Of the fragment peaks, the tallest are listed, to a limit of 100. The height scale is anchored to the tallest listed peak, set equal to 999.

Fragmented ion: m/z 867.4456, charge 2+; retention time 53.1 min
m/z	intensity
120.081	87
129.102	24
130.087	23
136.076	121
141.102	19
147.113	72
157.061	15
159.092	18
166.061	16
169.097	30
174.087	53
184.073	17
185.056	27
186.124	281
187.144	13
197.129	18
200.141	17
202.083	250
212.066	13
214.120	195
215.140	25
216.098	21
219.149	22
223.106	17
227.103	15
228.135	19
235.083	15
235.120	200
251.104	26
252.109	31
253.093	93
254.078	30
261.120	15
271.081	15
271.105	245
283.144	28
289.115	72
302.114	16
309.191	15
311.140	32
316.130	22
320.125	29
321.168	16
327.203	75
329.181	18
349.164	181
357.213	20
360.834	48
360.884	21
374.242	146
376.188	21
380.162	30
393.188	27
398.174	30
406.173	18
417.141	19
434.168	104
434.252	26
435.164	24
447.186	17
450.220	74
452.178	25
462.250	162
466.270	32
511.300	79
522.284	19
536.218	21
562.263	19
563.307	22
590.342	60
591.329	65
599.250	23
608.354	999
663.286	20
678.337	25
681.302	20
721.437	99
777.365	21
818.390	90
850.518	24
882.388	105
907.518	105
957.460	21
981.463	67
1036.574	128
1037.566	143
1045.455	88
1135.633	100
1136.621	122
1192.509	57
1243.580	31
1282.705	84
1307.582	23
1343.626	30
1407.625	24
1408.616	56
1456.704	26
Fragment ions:
| m/z | ion |
|---|---|
| 147.113 | y1 |
| 374.242 | y3 |
| 511.300 | y4 |
| 608.354 | y5 |
| 721.437 | y6 |
| 907.518 | y7 |
| 1135.633 | y9 |
| 1282.705 | y10 |
| 202.083 | b2 |
| 289.115 | b3 |
| 452.178 | b4 |
| 599.250 | b5 |
| 129.102 | y1-H2O |
| 130.087 | y1-NH3 |
| 357.213 | y3-NH3 |
| 591.329 | y5-NH3 |
| 184.073 | b2-H2O |
| 185.056 | b2-NH3 |
| 271.105 | b3-H2O |
| 434.168 | b4-H2O |
| 1343.626 | b11-NH3 |
| 174.087 | a2 |
| 261.120 | a3 |
| 200.141 | int. NI-CO |
| 223.106 | int. SY-CO |
| 228.135 | int. NI |
| 235.120 | int. PH |
| 251.104 | int. SY |
| 252.109 | int. HN |
| 283.144 | int. YF-CO |
| 311.140 | int. YF |
| 316.130 | int. EW |
| 349.164 | int. PHN |
| 376.188 | int. FVE |
| 380.162 | int. SYF-H2O |
| 398.174 | int. SYF |
| 462.250 | int. IPHN |
| 120.081 | imm F |
| 136.076 | imm Y |
| 159.092 | imm W |
Ranked matches:
1. NSSYFVEWIPHNIK - 0.99
Molecular formula: C82H116N20O22
Precursor mass error: +11.1 ppm
Explained intensity: 59%
Bond coverage: 10 of 13
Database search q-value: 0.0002
Source protein: Tubulin beta chain (tubB, P32256)
Protein positions: 342-355
Neutral mass: 1732.877 Da
Order taken from the database: N1-S2, V6-E7, N12-I13
Another precursor seems to contribute: NVLTNFYGM[+15.9949]DLTSDK/2 at m/z 867.41, with b2 214.120, b3 327.203, y4 450.220, y5 563.307, y6 678.337, y8 882.388, y9 1045.455

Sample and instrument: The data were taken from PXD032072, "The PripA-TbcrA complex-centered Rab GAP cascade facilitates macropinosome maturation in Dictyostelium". Species: Dictyostelium discoideum. Proteolysis was carried out with trypsin. Fragmentation by HCD; spectra measured on Q Exactive.